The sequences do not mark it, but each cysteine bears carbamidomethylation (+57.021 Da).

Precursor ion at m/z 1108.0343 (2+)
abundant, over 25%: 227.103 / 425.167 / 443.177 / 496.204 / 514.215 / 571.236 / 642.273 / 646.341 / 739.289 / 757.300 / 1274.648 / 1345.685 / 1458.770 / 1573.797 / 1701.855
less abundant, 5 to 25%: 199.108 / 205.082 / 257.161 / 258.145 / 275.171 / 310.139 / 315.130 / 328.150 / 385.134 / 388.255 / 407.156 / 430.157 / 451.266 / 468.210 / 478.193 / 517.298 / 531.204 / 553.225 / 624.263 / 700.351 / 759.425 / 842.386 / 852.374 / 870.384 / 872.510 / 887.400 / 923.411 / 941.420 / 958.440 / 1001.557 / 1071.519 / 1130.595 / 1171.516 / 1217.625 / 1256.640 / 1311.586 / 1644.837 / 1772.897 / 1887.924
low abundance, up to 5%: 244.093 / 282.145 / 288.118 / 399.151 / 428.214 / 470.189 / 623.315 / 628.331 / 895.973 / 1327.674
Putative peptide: [Delta:H(2)C(2)]-EATDAGADIAGSEELIEEIQK
Estimated probability: 0.85
Other possibilities: something else (0.15)
Mods: an acetaldehyde adduct on the N-terminus
Theoretical neutral mass: 2214.0540 Da
Precursor mass error: +0.0 ppm
Bond coverage: 18 of 20
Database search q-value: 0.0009
Organism: Synechocystis sp.
Residues the ladder does not order: E1-A2, Q20-K21
Peak annotations: 275.171 is y2 | 388.255 is y3 | 517.298 is y4 | 646.341 is y5 | 759.425 is y6 | 872.510 is y7 | 1001.557 is y8 | 1130.595 is y9 | 1217.625 is y10 | 1274.648 is y11 | 1345.685 is y12 | 1458.770 is y13 | 1573.797 is y14 | 1644.837 is y15 | 1701.855 is y16 | 1772.897 is y17 | 1887.924 is y18 | 227.103 is b2 | 328.150 is b3 | 443.177 is b4 | 514.215 is b5 | 571.236 is b6 | 642.273 is b7 | 757.300 is b8 | 870.384 is b9 | 941.420 is b10 | 257.161 is y2-H2O | 258.145 is y2-NH3 | 628.331 is y5-H2O | 1256.640 is y11-H2O | 1327.674 is y12-H2O | 310.139 is b3-H2O | 425.167 is b4-H2O | 496.204 is b5-H2O | 553.225 is b6-H2O | 624.263 is b7-H2O | 739.289 is b8-H2O | 852.374 is b9-H2O | 923.411 is b10-H2O | 199.108 is a2 | 842.386 is a9 | 244.093 is internal DAG | 288.118 is internal ATD | 315.130 is internal DAGA

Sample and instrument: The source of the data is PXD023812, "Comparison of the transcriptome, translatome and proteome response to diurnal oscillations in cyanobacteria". Sample species: Synechocystis sp. PCC 6803 substr. GT-I. Sample details: strain: PCC 6803 substrain GT-I; material: cells; medium: BG-11; setting: turbidostat photobioreactor, artificial day-night light regime, 7% CO2. Enzyme used for proteolysis: trypsin. Fragment spectra were generated by HCD and measured on Q Exactive HF.